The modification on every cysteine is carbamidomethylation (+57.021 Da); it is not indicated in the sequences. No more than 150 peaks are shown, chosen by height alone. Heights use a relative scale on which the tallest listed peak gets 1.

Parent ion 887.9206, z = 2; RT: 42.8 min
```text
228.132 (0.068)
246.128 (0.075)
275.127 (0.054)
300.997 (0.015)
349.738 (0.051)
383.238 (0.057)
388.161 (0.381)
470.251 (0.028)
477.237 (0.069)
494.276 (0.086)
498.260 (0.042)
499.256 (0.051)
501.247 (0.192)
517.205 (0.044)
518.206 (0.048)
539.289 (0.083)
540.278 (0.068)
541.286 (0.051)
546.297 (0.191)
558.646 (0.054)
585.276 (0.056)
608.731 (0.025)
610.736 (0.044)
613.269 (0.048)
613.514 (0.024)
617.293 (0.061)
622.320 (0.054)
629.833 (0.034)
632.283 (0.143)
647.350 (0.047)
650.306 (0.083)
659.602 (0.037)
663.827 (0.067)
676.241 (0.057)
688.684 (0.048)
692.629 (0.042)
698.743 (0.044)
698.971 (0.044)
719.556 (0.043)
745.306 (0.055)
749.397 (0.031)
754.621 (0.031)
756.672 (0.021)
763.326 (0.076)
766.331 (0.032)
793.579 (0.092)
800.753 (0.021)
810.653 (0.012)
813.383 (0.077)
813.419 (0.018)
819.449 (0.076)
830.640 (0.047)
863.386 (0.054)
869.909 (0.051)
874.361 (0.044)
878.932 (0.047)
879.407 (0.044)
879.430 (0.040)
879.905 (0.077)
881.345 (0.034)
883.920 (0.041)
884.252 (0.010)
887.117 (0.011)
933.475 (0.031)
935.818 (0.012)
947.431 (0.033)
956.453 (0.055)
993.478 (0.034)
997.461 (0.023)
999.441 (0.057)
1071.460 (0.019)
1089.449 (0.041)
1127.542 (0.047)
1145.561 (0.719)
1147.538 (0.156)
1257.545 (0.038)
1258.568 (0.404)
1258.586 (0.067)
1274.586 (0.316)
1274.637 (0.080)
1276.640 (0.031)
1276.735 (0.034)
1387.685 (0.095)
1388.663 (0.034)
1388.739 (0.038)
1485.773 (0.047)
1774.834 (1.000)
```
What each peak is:
y3 383.238
y4 546.297
y5 647.350
y7 819.449
y8 933.475
y10 1145.561
y11 1274.586
y12 1387.685
b3 388.161
b4 501.247
y10-H2O 1127.542
y11-NH3 1257.545
b5-NH3 613.269
a2 246.128
precursor-H2O^2 878.932
precursor-NH3^2 879.407
precursor 1774.834
precursor-H2O^2 isotope 879.430
precursor-NH3^2 isotope 879.905
Ranking: {"CINLEPDNATTYVHK": "99%"}
Elemental formula: C76H119N21O26S
Precursor error: -5.0 ppm
Backbone bonds with an ion: 8 of 14
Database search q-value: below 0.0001
Protein: Mitochondrial import receptor subunit TOM70 (TOMM70, Q08E34)
Protein positions: 503-517
Observed mass: 1773.827 Da
Order not shown by the fragments: C1-N3, P6-D7, A9-T10, V13-K15

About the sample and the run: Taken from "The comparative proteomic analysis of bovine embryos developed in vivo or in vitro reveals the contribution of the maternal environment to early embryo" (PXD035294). In terms of species, the sample is from Bos taurus. Sample details: material: pool of 4 embryos; time: 8-12 cell stage. Cleaved with trypsin. The data come from timsTOF.